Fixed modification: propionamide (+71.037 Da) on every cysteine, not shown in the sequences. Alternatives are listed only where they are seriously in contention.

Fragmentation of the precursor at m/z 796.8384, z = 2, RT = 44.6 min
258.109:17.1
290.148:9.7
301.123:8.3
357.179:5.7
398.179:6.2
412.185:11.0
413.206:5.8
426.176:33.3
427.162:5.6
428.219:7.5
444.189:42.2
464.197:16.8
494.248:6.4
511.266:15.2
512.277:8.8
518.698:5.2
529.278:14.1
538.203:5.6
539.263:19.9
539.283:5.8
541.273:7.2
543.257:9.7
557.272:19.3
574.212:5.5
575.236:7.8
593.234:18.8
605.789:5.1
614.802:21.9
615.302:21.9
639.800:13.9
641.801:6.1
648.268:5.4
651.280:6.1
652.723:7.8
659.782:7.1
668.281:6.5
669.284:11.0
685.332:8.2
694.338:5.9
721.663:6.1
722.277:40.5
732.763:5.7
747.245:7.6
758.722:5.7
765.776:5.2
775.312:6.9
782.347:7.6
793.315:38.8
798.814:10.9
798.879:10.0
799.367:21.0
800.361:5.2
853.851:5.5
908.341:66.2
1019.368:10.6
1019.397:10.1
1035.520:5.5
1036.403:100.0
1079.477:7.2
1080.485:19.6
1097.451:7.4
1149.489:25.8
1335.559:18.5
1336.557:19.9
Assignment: EQWIQDAEECDR [0.99]
Calculated mass: 1591.6573 Da | Precursor error: +3.1 ppm | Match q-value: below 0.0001 | Protein: Pre-mRNA-processing factor 6 (PRPF6, O94906) | Residues: 504-515 | Order taken from the database: E1-Q2, D11-R12
Assignments: y(2) = 290.148 | y(3) = 464.197 | y(4) = 593.234 | y(5) = 722.277 | y(6) = 793.315 | y(7) = 908.341 | y(8) = 1036.403 | y(8)^2 = 518.698 | y(9) = 1149.489 | y(10) = 1335.559 | y(10)^2 = 668.281 | b(2) = 258.109 | b(3) = 444.189 | b(4) = 557.272 | b(5) = 685.332 | b(6) = 800.361 | y(6)-H2O = 775.312 | y(8)-NH3 = 1019.368 | y(10)-NH3^2 = 659.782 | b(3)-H2O = 426.176 | b(3)-NH3 = 427.162 | b(4)-H2O = 539.263 | b(6)-H2O = 782.347 | a(4) = 529.278 | internal-IQD = 357.179 | internal-WIQD = 543.257 | y(10) 13C = 1336.557

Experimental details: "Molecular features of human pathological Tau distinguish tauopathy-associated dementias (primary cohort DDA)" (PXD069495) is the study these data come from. Sampled organism(s): Homo sapiens. Sample details: material: cerebral cortex; clinical group: chronic traumatic encephalopathy; extract: sarkosyl-insoluble fraction. Digestion of the proteins employed trypsin. Run on timsTOF Pro.